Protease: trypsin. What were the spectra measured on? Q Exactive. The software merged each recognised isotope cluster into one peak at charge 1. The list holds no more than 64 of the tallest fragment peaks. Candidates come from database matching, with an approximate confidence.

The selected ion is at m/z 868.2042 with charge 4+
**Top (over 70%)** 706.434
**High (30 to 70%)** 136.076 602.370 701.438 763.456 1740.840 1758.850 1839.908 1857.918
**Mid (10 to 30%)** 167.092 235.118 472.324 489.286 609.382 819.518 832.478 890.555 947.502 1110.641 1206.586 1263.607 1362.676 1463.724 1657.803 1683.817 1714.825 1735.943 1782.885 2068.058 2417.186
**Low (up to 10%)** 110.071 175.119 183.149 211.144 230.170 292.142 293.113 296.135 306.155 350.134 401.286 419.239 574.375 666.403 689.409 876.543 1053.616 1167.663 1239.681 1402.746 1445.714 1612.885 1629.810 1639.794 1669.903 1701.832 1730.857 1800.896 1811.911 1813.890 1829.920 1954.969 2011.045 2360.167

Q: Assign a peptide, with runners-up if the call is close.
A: [TMT6plex]-TTGIVMDSGDGVTH[Carbamidomethyl]TVPIYEGYALPHAILR
Est. probability: 85%
Other possibilities: something else (confidence 15%)

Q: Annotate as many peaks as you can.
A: 175.12 -> y1, 401.29 -> y3, 472.32 -> y4, 609.38 -> y5, 706.43 -> y6, 819.52 -> y7, 890.56 -> y8, 1053.62 -> y9, 1110.64 -> y10, 1239.68 -> y11, 1402.75 -> y12, 1612.89 -> y14, 489.29 -> b3, 602.37 -> b4, 701.44 -> b5, 832.48 -> b6, 947.50 -> b7, 1206.59 -> b10, 1263.61 -> b11, 1362.68 -> b12, 1463.72 -> b13, 1657.80 -> b14, 1758.85 -> b15, 1857.92 -> b16, 1954.97 -> b17, 2068.06 -> b18, 2360.17 -> b20, 2417.19 -> b21, 689.41 -> y6-NH3, 1445.71 -> b13-H2O, 1639.79 -> b14-H2O, 1740.84 -> b15-H2O, 1839.91 -> b16-H2O, 574.38 -> a4, 1629.81 -> a14, 1730.86 -> a15, 1829.92 -> a16, 183.15 -> int PI-CO, 211.14 -> int PI, 235.12 -> int PH, 293.11 -> int YE, 296.14 -> int TH[Carbamidomethyl], 306.16 -> int PHA, 350.13 -> int YEG, 419.24 -> int ALPH, 110.07 -> immonium H, 136.08 -> immonium Y, 230.17 -> intact tag